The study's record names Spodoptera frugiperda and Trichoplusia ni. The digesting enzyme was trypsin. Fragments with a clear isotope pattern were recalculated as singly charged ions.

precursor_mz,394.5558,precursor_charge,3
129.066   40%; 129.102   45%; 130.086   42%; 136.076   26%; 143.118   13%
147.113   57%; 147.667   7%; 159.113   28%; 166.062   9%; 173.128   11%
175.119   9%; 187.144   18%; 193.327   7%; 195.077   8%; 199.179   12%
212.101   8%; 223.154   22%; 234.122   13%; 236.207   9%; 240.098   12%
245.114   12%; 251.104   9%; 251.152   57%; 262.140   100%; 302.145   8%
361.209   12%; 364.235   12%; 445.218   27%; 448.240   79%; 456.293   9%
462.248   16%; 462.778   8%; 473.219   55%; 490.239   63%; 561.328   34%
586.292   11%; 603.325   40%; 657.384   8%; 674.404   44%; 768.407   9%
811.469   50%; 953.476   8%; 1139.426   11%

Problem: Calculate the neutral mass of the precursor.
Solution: Result 1180.646 Da; calc: (m/z − 1.00728) × 3.

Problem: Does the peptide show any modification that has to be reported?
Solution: None.

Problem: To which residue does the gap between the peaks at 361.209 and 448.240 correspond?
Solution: The match is serine (S): gap 87.031, residue mass 87.032.

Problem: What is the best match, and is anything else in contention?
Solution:
1. EQLHLLSVDK - very high, 99%

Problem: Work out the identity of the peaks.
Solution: y2 = 262.140, y4 = 448.240, b4-H2O = 490.239, int(LH) = 251.152, y1 = 147.113, y7 = 811.469, y1-H2O = 129.102, y6 = 674.404, y1-NH3 = 130.086, b5-H2O = 603.325, y5 = 561.328, int(LH-CO) = 223.154, y3 = 361.209, int(LHL) = 364.235, b2-H2O = 240.098, y2-NH3 = 245.114, y6-NH3 = 657.384, y8 2+ = 462.778

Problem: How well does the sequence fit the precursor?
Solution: The error is +0.3 ppm relative to the theoretical m/z of 394.5557.

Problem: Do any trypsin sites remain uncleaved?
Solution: Missed sites: 0.

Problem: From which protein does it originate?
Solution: Unconventional myosin-IXa isoform X1 (LOC118274396, A0A9R0DC63, Spodoptera frugiperda), residues 341 to 350; number of other genes with the same peptide: 2.

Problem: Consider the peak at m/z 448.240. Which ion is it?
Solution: m/z 448.240 is assigned as y4, that is, the last 4 residues (SVDK), charge 1+.